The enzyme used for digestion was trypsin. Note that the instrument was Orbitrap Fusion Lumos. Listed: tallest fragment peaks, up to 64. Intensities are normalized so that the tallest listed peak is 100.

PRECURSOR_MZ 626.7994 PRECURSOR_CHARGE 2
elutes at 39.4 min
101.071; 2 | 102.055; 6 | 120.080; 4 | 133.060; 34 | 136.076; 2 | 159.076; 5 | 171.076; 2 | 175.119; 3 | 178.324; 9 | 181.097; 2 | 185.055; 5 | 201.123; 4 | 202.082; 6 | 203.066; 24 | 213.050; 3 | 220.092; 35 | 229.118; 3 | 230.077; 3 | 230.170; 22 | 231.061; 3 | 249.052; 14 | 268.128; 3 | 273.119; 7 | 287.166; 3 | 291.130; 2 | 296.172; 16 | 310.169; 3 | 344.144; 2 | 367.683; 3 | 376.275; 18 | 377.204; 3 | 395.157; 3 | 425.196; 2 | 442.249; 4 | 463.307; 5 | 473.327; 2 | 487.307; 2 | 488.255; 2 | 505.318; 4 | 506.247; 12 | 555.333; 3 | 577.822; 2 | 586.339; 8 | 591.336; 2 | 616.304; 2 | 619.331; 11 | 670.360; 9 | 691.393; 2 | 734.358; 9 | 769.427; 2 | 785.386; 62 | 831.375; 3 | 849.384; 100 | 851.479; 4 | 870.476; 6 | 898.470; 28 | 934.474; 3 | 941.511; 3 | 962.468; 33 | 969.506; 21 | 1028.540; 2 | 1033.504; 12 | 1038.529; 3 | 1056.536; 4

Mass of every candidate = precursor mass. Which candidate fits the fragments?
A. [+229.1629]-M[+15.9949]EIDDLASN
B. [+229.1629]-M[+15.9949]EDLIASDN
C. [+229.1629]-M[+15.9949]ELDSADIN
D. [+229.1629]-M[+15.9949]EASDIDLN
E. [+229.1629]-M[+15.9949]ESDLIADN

Candidate A: [+229.1629]-M[+15.9949]EIDDLASN.

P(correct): 0.99
Fragment annotation:
102.055  immonium E
133.060  y1
159.076  internal AS
201.123  internal ID-CO
202.082  y2-H2O
203.066  y2-NH3
220.092  y2
229.118  internal ID
230.170  intact tag
231.061  internal DD
273.119  y3-H2O
291.130  y3
344.144  internal IDD
377.204  b1
442.249  b2-CH4SO
506.247  b2
555.333  b3-CH4SO
591.336  a3
619.331  b3
670.360  b4-CH4SO
734.358  b4
785.386  b5-CH4SO
831.375  b5-H2O
849.384  b5
898.470  b6-CH4SO
934.474  a6
962.468  b6
969.506  b7-CH4SO
1033.504  b7
1056.536  b8-CH4SO